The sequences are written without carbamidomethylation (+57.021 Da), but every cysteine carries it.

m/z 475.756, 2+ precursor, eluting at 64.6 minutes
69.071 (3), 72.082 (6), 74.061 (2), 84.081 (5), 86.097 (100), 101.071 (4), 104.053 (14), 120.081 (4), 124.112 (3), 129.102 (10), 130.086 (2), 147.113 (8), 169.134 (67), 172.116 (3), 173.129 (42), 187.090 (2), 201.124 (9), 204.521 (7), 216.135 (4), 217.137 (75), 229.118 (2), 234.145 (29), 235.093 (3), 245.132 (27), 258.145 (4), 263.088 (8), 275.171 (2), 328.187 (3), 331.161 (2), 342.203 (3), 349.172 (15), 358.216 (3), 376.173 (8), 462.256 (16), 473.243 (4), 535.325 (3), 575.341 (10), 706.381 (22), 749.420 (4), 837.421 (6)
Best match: IMMILDSK
P(correct): 0.99
Other possibilities: n/a
Modifications: none
Elemental formula: C41H75N9O12S2
Monoisotopic mass: 949.4977 Da
Matched intensity: 71%
Stretches of unproven order: none
Fragment annotation: 84.081 [imm. K-NH3] | 86.097 [imm. L/I] | 104.053 [imm. M] | 129.102 [y1-H2O] | 130.086 [y1-NH3] | 147.113 [y1] | 201.124 [internal LD-CO] | 216.135 [y2-H2O] | 217.137 [a2] | 229.118 [internal LD] | 234.145 [y2] | 235.093 [internal MM-CO] | 245.132 [b2] | 263.088 [internal MM] | 331.161 [y3-H2O] | 342.203 [internal ILD] | 349.172 [y3] | 358.216 [internal MIL] | 376.173 [b3] | 462.256 [y4] | 473.243 [internal MILD] | 575.341 [y5] | 706.381 [y6] | 837.421 [y7]

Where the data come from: Protease: trypsin. Spectra were acquired on Q Exactive.